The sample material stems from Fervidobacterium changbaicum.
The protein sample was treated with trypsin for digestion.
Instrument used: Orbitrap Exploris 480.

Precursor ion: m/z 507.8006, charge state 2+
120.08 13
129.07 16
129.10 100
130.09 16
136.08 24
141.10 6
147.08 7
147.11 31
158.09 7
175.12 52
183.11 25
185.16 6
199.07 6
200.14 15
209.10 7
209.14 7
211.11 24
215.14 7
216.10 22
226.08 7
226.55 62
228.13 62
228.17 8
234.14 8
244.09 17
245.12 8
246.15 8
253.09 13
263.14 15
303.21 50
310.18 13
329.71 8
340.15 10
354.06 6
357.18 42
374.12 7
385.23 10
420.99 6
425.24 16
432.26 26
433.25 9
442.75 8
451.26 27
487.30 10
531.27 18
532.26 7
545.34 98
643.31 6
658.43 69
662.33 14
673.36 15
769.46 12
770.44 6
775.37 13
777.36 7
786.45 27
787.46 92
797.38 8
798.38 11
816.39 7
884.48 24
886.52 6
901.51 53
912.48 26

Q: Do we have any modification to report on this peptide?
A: Nope.

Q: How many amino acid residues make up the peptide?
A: 8 residues.

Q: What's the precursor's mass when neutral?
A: With 1.00728 as the proton mass, (m/z − 1.00728) × 2 = 1013.587 Da.

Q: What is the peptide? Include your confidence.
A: LNEIIEKR
Estimated confidence: firm
Also possible: none in contention

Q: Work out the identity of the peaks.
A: 158.09 y1-NH3, 175.12 y1, 200.14 a2, 211.11 b2-NH3, 216.10 int NE-CO, 226.08 int NE-H2O, 228.13 b2, 244.09 int NE, 303.21 y2, 329.71 y5++, 340.15 b3-NH3, 357.18 b3, 385.23 y6-H2O++, 432.26 y3, 442.75 y7-NH3++, 451.26 y7++, 545.34 y4, 658.43 y5, 769.46 y6-H2O, 770.44 y6-NH3, 787.46 y6, 884.48 y7-NH3, 901.51 y7

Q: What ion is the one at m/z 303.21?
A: At m/z 303.21: y2, corresponding to the last 2 residues (KR), charge 1+.

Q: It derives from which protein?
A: DegT/DnrJ/EryC1/StrS family aminotransferase (CBS1_09345, A0ABX5QUT8), residues 255 to 262.